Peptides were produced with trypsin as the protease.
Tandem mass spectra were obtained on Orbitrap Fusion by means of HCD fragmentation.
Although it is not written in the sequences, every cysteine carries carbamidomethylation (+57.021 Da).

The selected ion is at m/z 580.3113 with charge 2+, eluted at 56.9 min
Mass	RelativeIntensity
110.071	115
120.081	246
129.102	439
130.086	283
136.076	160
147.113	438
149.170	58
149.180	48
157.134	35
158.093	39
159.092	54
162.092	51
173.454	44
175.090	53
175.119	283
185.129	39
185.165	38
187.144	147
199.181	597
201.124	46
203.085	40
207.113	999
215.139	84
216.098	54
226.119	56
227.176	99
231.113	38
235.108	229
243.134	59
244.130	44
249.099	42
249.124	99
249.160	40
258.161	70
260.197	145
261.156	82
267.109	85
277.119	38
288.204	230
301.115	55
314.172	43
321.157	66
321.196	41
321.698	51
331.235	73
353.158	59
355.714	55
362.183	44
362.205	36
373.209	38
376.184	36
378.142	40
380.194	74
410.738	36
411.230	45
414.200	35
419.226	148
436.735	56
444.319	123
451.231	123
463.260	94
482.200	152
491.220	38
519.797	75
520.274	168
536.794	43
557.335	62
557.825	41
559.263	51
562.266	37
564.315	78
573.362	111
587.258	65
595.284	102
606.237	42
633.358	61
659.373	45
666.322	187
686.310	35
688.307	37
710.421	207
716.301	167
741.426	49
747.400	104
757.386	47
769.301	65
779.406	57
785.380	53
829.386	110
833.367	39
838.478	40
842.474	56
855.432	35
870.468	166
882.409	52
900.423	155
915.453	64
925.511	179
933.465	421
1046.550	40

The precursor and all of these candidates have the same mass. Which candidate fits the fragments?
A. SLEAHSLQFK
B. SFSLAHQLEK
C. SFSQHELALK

The answer is C. Ion types: b and y; matched: 3 for A, 6 for B and 16 for C.

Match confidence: secure
Matched peaks:
110.071  imm(H)
120.081  imm(F)
129.102  y1-H2O
130.086  y1-NH3
147.113  y1
207.113  a2
235.108  b2
260.197  y2
314.172  ELA internal
331.235  y3
353.158  SQH internal
355.714  y6++
362.183  HEL-H2O internal
380.194  HEL internal
410.738  y7-H2O++
411.230  y7-NH3++
444.319  y4
451.231  HELA internal
463.260  y8++
482.200  SQHE internal
536.794  y9++
559.263  a5
573.362  y5
587.258  b5
688.307  a6
710.421  y6
716.301  b6
829.386  b7
838.478  y7
882.409  b8-H2O
900.423  b8
925.511  y8
Probably co-isolated: LIGENLTGTNK [z=2] - b2 227.176, y2 261.156, y3 362.205, y4 419.226, y5 520.274, y6 633.358, y7 747.400, y9 933.465, y10 1046.550